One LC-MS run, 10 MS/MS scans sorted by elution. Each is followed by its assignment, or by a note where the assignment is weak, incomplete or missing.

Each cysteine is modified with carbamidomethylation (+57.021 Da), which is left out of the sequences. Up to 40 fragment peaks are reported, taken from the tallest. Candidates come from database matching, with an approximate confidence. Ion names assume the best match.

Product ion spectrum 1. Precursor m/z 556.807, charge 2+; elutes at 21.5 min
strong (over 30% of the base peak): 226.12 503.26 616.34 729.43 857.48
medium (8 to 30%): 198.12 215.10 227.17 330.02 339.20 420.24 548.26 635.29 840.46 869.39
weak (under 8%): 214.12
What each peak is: {"int PQ-CO": 198.12, "int PQ": 226.12, "int LL": 227.17, "int PQL": 339.20, "y7-H2O²⁺": 420.24, "y4": 503.26, "y5": 616.34, "y6": 729.43, "y7-NH3": 840.46, "y7": 857.48}
ID: ASPQLLEQAR
Probability: 90%
Order taken from the database: A1-P3, E7-R10

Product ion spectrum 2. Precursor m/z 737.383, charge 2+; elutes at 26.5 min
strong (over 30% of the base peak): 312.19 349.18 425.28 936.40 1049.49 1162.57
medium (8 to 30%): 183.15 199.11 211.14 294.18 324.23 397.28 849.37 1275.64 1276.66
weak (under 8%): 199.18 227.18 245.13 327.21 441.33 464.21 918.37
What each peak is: {"int PL-CO": 183.15, "b2": 199.11, "int LI-CO": 199.18, "int PL": 211.14, "int LI": 227.18, "y2-NH3": 245.13, "b3-H2O": 294.18, "b3": 312.19, "int PLI": 324.23, "y3": 349.18, "a4": 397.28, "b4": 425.28, "y4": 464.21, "y8": 849.37, "y9": 936.40, "y10": 1049.49, "y11": 1162.57}
ID: TPLIISGQAEDSSR
Probability: 99%
Order taken from the database: T1-P2, G7-E10, S12-R14

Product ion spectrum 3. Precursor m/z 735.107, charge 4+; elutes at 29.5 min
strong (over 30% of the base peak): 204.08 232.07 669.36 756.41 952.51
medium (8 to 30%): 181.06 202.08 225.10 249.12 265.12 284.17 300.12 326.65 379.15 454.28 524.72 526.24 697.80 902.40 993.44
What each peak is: {"a2": 204.08, "b2": 232.07, "int TY": 265.12, "y2": 284.17, "b3": 379.15, "y4": 454.28, "y6": 669.36, "b13²⁺": 697.80, "y7": 756.41, "y9": 952.51, "b18²⁺": 993.44}
ID: CAFEVAAHDQGAHVTYIDPVSSQIGHK
Probability: 90%
Order taken from the database: C1-A2, E4-H13, V14-D18, P19-V20, S22-Q23, I24-G25, H26-K27

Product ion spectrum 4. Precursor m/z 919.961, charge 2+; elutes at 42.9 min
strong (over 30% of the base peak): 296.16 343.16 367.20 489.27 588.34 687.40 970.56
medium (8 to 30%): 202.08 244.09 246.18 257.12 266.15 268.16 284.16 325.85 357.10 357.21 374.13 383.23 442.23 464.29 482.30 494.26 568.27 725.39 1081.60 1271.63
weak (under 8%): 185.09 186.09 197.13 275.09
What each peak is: {"int PS": 185.09, "int AN": 186.09, "a2": 197.13, "int NS": 202.08, "int NE": 244.09, "y2": 246.18, "int AAN": 257.12, "int PSV-H2O": 266.15, "a3": 268.16, "int PSV": 284.16, "b3": 296.16, "int VNE": 343.16, "y3-H2O": 357.21, "b4": 367.20, "int NSGD": 374.13, "int PSVV": 383.23, "int VVNE": 442.23, "int PSVVV": 482.30, "y4": 489.27, "b6": 568.27, "y5": 588.34, "y6": 687.40, "y9": 970.56}
ID: [Gln->pyro-Glu]-QIAANSGDEPSVVVNEVK
Probability: 90%
Order taken from the database: Q1-A3, N5-S6, G7-E9, P10-V12, N15-E16, V17-K18

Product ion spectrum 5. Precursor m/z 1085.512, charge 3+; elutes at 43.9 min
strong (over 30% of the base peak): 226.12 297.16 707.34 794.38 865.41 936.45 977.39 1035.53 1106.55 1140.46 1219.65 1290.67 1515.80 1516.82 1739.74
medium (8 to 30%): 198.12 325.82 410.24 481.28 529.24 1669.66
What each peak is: {"int PQ-CO": 198.12, "int PQ": 226.12, "int APQ": 297.16, "int PQAL": 410.24, "int PQALA": 481.28, "int PAM[Oxidation]GGV": 529.24, "y7": 707.34, "y8": 794.38, "y9": 865.41, "y10": 936.45, "b7": 977.39, "y11": 1035.53, "y12": 1106.55, "b8": 1140.46, "y13": 1219.65, "y14": 1290.67, "y16": 1515.80, "b15": 1739.74}
ID: FCQEFQHYPAM[Oxidation]GGVAPQALAVAASGPGSSFR
Probability: 90%
Order taken from the database: F1-H7, P9-A15, P16-Q17, G25-R31

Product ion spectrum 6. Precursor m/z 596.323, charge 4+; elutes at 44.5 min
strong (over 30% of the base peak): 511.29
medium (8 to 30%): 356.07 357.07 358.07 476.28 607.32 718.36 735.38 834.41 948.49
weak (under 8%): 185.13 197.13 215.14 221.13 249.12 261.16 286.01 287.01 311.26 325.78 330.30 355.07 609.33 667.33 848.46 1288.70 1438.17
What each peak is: {"a2": 221.13, "b2": 249.12, "y4": 476.28, "y5": 607.32, "y6-NH3": 718.36, "y6": 735.38, "b7": 834.41}
ID: FTISRDNPKNTLFLQMTSLR
Probability: 45%
Could also be: FTISRDNPKNTLFLQMTSIR (prob. 45%)
I/L variants: identical fragment masses.

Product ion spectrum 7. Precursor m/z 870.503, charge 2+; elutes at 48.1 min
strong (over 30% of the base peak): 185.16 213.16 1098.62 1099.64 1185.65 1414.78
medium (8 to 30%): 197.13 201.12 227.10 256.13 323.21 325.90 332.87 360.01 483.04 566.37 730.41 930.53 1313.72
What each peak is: {"a2": 185.16, "int SL": 201.12, "b2": 213.16, "int SPA": 256.13, "y7": 730.41, "y9": 930.53, "y11": 1098.62, "y12": 1185.65, "y13": 1313.72, "y14": 1414.78}
ID: IVLTQSPASLAVSLGQR
Probability: 90%
Order taken from the database: I1-V2, P7-A8, S9-L10, A11-R17

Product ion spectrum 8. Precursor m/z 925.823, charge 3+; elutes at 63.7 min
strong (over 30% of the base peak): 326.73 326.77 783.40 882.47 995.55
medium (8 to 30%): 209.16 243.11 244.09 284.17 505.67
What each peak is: {"int NQ": 243.11, "int DQ": 244.09, "y2": 284.17, "y7": 783.40, "y8": 882.47, "b10": 995.55}
ID: LGTPATINQVLDQETAQLVAEELGHK
Probability: 60%

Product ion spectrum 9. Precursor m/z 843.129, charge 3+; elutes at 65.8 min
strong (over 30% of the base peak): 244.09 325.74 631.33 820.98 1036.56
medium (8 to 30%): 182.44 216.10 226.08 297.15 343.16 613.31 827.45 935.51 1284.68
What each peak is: {"a2": 216.10, "b2-H2O": 226.08, "b2": 244.09, "b3": 343.16, "y5-H2O": 613.31, "y5": 631.33, "y14²⁺": 820.98, "y16²⁺": 935.51, "y18²⁺": 1036.56, "y11-NH3": 1284.68}
ID: ENVLTTNDLILPVFVLDGENRR
Probability: 90%
Order taken from the database: E1-N2, N7-D8, L9-D17, G18-R22

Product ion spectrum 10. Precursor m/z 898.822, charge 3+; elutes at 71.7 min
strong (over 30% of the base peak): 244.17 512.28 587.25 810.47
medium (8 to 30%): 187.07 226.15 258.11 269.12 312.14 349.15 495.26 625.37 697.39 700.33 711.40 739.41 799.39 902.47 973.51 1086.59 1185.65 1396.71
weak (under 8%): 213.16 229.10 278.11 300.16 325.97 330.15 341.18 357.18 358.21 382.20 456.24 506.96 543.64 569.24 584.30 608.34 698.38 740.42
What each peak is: {"int EG": 187.07, "int IV": 213.16, "y2-H2O": 226.15, "y2": 244.17, "int AEG": 258.11, "int PGN": 269.12, "b3": 300.16, "y3-NH3": 341.18, "b4": 357.18, "y3": 358.21, "b5": 456.24, "y5-NH3": 495.26, "y5": 512.28, "b6": 584.30, "y6-NH3": 608.34, "y6": 625.37, "b7": 697.39, "y7": 739.41, "b8": 810.47}
ID: VAEGVQLLPM[Oxidation]TAGEIVLAFNLPGNPK
Probability: 70%
Could also be: VAEGVQLLPMTAGEIVLAFNLP[Oxidation]GNPK (prob. 20%)
Positional isomers that this scan does not fully resolve.

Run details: Cleaved with trypsin. Tandem mass spectra were obtained on Q Exactive by means of HCD fragmentation.